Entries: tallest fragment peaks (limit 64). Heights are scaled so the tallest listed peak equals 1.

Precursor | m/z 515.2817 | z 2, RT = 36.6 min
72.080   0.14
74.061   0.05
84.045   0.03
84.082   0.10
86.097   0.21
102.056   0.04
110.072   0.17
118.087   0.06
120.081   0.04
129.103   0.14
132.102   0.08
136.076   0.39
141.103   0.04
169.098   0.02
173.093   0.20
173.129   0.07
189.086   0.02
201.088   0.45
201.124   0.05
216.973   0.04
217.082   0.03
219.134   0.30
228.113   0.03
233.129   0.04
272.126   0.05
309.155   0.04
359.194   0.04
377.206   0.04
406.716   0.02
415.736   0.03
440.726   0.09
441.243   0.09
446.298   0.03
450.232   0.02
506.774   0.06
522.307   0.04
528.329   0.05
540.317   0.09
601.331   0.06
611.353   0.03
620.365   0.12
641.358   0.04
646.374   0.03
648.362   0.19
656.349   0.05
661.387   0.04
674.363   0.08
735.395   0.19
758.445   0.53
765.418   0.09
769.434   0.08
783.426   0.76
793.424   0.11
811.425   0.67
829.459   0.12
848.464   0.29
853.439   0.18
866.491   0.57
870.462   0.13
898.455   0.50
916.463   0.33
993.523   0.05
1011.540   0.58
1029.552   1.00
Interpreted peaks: 132.102 y1 +L, 219.134 y2 +S, 656.349 y6, 769.434 y7 +L, 866.491 y8 +P, 674.363 b6, 811.425 b7 +H, 898.455 b8 +S, 201.124 y2-H2O, 440.726 b8-H2O++, 233.129 a2, 783.426 a7, 870.462 a8, 1029.552 parent, 648.362 int. PLRGSH, 86.097 Imm-L/I, 110.072 Imm-H, 136.076 Imm-Y
Interpretation: YPLRGSHSL - 90%
Molecular formula: C46H72N14O13
Calculated monoisotopic mass: 1028.5403 Da
Precursor error: +8.3 ppm
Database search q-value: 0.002
Protein: BAR/IMD domain-containing adapter protein 2-like 2 (BAIAP2L2, Q6UXY1)
Location: 422-430
Organism: Homo sapiens
Probable co-eluting peptide: AEAPSQKVTV (2+, m/z 515.28): 118.087 y1, 201.088 b2, 272.126 b3, 446.298 y4, 661.387 y6, 758.445 y7

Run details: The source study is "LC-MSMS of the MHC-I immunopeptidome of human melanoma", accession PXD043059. Species of origin: Homo sapiens. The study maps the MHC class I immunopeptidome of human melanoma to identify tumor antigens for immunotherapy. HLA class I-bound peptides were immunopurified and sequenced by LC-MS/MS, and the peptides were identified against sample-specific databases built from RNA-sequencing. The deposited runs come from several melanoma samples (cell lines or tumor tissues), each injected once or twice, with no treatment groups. Recorded for this sample: extract: MHC class I immunoprecipitated peptides. Protease treatment was omitted before the peptides were measured. Acquisition was done on orbitrap.